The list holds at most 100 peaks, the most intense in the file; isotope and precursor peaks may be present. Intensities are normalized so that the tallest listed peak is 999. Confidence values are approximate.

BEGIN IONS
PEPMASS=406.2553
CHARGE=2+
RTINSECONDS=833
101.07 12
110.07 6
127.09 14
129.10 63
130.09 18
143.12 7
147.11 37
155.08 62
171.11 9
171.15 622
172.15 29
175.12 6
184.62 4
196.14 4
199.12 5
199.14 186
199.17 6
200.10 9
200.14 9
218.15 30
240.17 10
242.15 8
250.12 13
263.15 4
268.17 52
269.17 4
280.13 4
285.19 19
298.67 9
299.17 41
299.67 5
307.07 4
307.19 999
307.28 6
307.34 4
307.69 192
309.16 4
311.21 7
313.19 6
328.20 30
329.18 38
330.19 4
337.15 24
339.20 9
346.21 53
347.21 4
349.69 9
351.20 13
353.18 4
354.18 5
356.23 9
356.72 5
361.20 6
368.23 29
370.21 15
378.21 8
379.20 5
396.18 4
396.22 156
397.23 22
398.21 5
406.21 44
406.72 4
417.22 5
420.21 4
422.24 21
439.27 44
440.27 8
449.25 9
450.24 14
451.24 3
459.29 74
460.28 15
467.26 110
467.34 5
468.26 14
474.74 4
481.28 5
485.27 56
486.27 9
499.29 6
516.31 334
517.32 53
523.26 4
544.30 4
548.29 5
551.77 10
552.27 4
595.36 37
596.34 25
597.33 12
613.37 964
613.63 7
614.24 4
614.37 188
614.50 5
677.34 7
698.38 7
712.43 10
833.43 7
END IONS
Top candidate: VVPGLQAK (confidence 0.99)
PTMs: none
Molecular formula: C37H66N10O10
Monoisotopic mass: 810.4963 Da
Precursor error: -0.4 ppm
Explained intensity: 88%
Bond coverage: 7 of 7
Residues the ladder does not order: none
Fragment ions:
- 307.19: y6²⁺
- 613.37: y6
- 171.15: a2
- 516.31: y5
- 307.69: y6²⁺+i
- 614.37: y6+i
- 199.14: b2
- 396.22: PGLQ internal
- 467.26: PGLQA internal
- 459.29: y4
- 129.10: y1-H2O
- 155.08: PG internal
- 517.32: y5+i
- 346.21: y3
- 268.17: PGL internal
- 299.17: GLQ internal
- 329.18: y3-NH3
- 147.11: y1
- 328.20: y3-H2O
- 218.15: y2
- 172.15: a2+i
- 596.34: y6-NH3
- 397.23: PGLQ internal+i
- 130.09: y1-NH3
- 370.21: GLQA internal
- 127.09: PG-CO internal
- 468.26: PGLQA internal+i
- 101.07: imm(Q)
- 712.43: y7
- 171.11: GL internal
- 298.67: y6-NH3²⁺
- 200.10: QA internal
- 242.15: LQ internal
- 143.12: GL-CO internal
- 313.19: LQA internal
- 499.29: y5-NH3
- 356.72: y7²⁺
- 347.21: y3+i
- 269.17: PGL internal+i
- 330.19: y3-NH3+i

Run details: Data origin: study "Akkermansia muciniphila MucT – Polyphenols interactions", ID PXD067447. The sample under study is from Akkermansia muciniphila ATCC BAA-835. Conditions of this sample: strain: MucT (ATCC BAA-835); material: cells; medium: basal medium; treatment: vehicle control; time: 21 h. Protein cleavage by trypsin. The mass spectrometer used was Orbitrap Exploris 480, with HCD as the fragmentation method.